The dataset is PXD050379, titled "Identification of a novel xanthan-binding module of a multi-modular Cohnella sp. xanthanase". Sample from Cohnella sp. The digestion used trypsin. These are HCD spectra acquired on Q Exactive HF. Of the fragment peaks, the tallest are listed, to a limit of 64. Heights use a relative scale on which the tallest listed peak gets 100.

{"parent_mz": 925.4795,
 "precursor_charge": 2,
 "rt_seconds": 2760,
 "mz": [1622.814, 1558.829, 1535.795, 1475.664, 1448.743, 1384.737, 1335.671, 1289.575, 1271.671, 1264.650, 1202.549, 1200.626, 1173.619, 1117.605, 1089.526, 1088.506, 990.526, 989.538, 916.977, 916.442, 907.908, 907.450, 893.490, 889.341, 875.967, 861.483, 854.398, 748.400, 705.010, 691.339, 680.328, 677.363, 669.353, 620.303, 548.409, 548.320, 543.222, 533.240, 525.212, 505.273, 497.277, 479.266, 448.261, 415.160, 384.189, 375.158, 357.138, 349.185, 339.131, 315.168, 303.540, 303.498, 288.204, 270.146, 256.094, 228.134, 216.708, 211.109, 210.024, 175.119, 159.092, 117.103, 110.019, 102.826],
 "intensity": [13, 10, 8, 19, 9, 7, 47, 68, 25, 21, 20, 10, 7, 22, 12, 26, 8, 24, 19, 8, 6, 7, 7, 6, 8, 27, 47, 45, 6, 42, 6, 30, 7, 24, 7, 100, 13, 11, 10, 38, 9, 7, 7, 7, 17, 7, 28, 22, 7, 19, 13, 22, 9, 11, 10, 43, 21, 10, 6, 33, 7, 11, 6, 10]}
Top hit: VQSSIAM(+15.99)QQIAEPYIR - high
Modified residues: oxidation on M7
Monoisotopic mass: 1848.9404 Da
Error: +2.2 ppm
From protein: Uridylate kinase (pyrH, A0ABT6TH71)
Protein positions: 101-116
Observed mass: 1848.944 Da
Order taken from the database: V1-Q2, P13-Y14
Peak labels:
175.119  y1
211.109  b2-NH3
228.134  b2
288.204  y2
315.168  b3
384.189  b4-H2O
497.277  b5-H2O
548.320  y4
669.353  b7-CH4SO
677.363  y5
748.400  y6
861.483  y7
916.977  precursor-NH3++
989.538  y8
1117.605  y9
1264.650  y10
1271.671  y11-CH4SO
1335.671  y11
1448.743  y12
1535.795  y13
1558.829  y14-CH4SO
1622.814  y14